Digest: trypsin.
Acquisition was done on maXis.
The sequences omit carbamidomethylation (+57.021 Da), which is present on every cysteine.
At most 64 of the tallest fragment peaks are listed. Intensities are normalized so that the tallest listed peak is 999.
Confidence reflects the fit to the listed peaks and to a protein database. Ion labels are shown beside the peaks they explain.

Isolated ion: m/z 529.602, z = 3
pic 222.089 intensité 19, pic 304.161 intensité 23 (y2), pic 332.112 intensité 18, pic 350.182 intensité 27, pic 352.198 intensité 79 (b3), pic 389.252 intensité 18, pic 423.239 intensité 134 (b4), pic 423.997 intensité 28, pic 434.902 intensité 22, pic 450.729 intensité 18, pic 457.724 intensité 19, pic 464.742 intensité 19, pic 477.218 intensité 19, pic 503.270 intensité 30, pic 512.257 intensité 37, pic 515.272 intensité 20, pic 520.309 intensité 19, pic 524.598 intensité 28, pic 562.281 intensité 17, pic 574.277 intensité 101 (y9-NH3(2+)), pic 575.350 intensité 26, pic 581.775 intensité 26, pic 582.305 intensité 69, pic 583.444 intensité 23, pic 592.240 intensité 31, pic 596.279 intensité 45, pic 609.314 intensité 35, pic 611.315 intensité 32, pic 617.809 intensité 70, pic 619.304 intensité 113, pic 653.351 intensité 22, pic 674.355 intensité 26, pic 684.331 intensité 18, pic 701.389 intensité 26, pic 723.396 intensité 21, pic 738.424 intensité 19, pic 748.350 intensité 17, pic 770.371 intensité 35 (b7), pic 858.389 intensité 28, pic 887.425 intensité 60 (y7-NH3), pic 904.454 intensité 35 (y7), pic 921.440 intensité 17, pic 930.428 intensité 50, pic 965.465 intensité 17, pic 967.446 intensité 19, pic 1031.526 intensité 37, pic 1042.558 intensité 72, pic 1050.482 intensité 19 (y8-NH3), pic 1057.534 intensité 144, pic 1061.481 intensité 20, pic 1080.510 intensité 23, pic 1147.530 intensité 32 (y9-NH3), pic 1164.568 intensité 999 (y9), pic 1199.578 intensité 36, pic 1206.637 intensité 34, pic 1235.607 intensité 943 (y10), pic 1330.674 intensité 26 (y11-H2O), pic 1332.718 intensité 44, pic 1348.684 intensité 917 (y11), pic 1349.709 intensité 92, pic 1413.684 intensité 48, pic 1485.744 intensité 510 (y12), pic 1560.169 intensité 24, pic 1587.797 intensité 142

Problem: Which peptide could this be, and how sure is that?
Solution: {"THLAPYSDELRQ(+0.98)R": "98%"}

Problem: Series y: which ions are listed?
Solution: y2, y7, y9, y10, y11 and y12.

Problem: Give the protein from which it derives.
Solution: Apolipoprotein A-I (APOA1, P02647), residues 185 to 197.